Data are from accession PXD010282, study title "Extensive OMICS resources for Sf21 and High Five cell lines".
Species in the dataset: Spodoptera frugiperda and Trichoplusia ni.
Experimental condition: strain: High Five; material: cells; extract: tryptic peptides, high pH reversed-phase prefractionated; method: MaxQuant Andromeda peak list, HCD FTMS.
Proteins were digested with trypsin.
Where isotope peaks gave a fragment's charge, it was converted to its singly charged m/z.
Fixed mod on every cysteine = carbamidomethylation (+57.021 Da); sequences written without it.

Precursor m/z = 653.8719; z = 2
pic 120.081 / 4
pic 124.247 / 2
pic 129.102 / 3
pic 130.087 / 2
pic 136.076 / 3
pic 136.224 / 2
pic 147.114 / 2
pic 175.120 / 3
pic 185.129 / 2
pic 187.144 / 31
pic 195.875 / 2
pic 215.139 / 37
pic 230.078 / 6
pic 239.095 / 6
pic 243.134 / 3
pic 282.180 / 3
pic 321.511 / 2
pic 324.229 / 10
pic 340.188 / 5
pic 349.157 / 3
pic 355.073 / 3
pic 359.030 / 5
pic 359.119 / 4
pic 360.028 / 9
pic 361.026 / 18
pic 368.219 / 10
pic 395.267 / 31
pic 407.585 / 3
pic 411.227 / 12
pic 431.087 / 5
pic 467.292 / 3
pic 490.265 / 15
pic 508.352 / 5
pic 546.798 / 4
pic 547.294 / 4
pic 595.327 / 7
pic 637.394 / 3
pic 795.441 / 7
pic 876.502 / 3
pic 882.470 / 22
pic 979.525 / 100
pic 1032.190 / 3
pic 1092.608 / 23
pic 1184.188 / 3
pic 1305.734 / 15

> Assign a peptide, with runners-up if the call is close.
* TILPSSLYGLSR, almost certain

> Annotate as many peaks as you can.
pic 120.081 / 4 [unknown]
pic 124.247 / 2 [unknown]
pic 129.102 / 3 [unknown]
pic 130.087 / 2 [unknown]
pic 136.076 / 3 [Imm-Y]
pic 136.224 / 2 [unknown]
pic 147.114 / 2 [unknown]
pic 175.120 / 3 [y1]
pic 185.129 / 2 [unknown]
pic 187.144 / 31 [a2]
pic 195.875 / 2 [unknown]
pic 215.139 / 37 [b2]
pic 230.078 / 6 [unknown]
pic 239.095 / 6 [unknown]
pic 243.134 / 3 [unknown]
pic 282.180 / 3 [unknown]
pic 321.511 / 2 [unknown]
pic 324.229 / 10 [internal ILP]
pic 340.188 / 5 [unknown]
pic 349.157 / 3 [unknown]
pic 355.073 / 3 [unknown]
pic 359.030 / 5 [unknown]
pic 359.119 / 4 [unknown]
pic 360.028 / 9 [unknown]
pic 361.026 / 18 [unknown]
pic 368.219 / 10 [unknown]
pic 395.267 / 31 [unknown]
pic 407.585 / 3 [unknown]
pic 411.227 / 12 [unknown]
pic 431.087 / 5 [unknown]
pic 467.292 / 3 [unknown]
pic 490.265 / 15 [y9(2+)]
pic 508.352 / 5 [unknown]
pic 546.798 / 4 [unknown]
pic 547.294 / 4 [unknown]
pic 595.327 / 7 [y5]
pic 637.394 / 3 [unknown]
pic 795.441 / 7 [y7]
pic 876.502 / 3 [unknown]
pic 882.470 / 22 [y8]
pic 979.525 / 100 [y9]
pic 1032.190 / 3 [unknown]
pic 1092.608 / 23 [y10]
pic 1184.188 / 3 [unknown]
pic 1305.734 / 15 [unknown]

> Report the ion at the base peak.
m/z 979.525 is labelled y9, which refers to the last 9 residues (PSSLYGLSR), charge 1+.

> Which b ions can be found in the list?
b2.